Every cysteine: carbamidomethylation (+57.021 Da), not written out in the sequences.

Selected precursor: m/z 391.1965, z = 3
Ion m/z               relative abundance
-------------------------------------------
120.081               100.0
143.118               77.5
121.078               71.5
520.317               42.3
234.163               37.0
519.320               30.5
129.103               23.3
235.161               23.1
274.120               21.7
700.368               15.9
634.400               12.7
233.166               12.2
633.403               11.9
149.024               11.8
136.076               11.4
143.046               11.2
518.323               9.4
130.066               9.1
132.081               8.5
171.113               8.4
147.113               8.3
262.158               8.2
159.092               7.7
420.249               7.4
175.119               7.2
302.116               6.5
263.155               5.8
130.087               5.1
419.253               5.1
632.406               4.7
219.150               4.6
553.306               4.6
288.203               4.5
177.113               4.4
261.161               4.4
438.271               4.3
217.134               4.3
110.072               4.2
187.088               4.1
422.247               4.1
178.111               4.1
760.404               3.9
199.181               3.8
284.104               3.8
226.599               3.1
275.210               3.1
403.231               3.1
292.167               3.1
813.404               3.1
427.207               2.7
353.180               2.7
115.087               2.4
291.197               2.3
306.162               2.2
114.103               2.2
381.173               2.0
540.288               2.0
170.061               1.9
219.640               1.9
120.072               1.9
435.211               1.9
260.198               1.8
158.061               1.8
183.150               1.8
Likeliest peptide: GIDWFDYKK
Estimated confidence: 80%
Measured neutral mass: 1170.568 Da
Fragment assignments: immonium F = 120.08 | y1-H2O = 129.10 | y1-NH3 = 130.09 | immonium Y = 136.08 | a2 = 143.12 | y1 = 147.11 | immonium W = 159.09 | b2 = 171.11 | y3 2+ = 219.64 | y2 = 275.21 | y6-NH3 2+ = 435.21 | y3 = 438.27 | y4 = 553.31 | y5 = 700.37

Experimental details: Taxon: Arabidopsis thaliana. The sample: strain: Col-0; genotype: wild type; treatment: 15N metabolic labelling. Proteolytic enzyme: trypsin. Acquisition: HCD on Orbitrap Exploris 240.